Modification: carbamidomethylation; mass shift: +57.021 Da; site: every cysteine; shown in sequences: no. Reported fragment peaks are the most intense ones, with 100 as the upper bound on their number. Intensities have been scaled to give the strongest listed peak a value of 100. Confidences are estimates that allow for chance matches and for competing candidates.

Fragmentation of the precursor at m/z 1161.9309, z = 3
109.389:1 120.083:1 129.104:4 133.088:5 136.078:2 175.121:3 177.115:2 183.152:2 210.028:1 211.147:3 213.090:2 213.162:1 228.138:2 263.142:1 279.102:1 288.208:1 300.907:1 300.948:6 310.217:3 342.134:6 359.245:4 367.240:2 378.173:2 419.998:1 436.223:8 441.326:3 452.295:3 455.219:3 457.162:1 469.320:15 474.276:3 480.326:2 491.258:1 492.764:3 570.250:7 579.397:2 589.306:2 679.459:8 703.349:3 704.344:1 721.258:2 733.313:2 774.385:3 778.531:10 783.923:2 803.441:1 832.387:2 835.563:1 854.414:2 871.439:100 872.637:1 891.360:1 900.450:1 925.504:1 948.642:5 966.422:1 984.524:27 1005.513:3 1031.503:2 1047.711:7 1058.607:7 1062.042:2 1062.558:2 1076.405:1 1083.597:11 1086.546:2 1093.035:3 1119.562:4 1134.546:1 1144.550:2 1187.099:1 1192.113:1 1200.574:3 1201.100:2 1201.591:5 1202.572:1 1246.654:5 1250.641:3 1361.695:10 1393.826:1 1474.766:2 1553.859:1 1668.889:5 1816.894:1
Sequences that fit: unassigned

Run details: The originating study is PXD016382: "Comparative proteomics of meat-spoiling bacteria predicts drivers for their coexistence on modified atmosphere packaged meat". Experimental condition: material: bacterial cells; medium: meat simulation medium; time: exponential growth phase. Protease used: trypsin. Mass spectrometer Q Exactive HF-X, fragmentation HCD.